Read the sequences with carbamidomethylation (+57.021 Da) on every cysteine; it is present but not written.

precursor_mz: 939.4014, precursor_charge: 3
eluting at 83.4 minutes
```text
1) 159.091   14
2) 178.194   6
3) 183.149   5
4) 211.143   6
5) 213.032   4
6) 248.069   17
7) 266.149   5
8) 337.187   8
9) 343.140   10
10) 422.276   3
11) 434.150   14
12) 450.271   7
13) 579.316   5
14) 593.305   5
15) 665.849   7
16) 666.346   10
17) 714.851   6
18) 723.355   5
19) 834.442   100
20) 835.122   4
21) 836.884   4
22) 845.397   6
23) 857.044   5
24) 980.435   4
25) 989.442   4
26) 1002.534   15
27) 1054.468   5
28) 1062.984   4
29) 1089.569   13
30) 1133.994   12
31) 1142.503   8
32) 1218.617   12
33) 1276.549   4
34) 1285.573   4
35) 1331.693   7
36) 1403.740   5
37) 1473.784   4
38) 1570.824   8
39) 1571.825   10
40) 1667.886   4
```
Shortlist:
  SCWVCFATDEDDRTAEWVRPCR - 90%
Formula: C118H174N36O39S3
Theoretical neutral mass: 2815.1901 Da
Mass error: -2.7 ppm
Matched intensity: 29%
Bonds covered: 6 of 21
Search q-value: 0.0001
Source protein: E3 ubiquitin-protein ligase MARCHF5 (MARCHF5, Q9NX47)
Measured neutral mass: 2815.182 Da
Fragment annotation: 248.069 b(2)+ | 159.091 immonium W | 434.150 b(3)+ | 1133.994 y(18)-NH3++ | 666.346 y(10)++ isotope | 1142.503 y(18)++ | 665.849 y(10)++ | 714.851 y(11)-NH3++ | 845.397 y(13)++ | 723.355 y(11)++ | 980.435 y(16)-NH3++ | 836.884 y(13)-NH3++ | 1276.549 y(20)-NH3++

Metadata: Organism(s): Homo sapiens. Proteins were subjected to digestion with trypsin. Recorded on Orbitrap Fusion Lumos.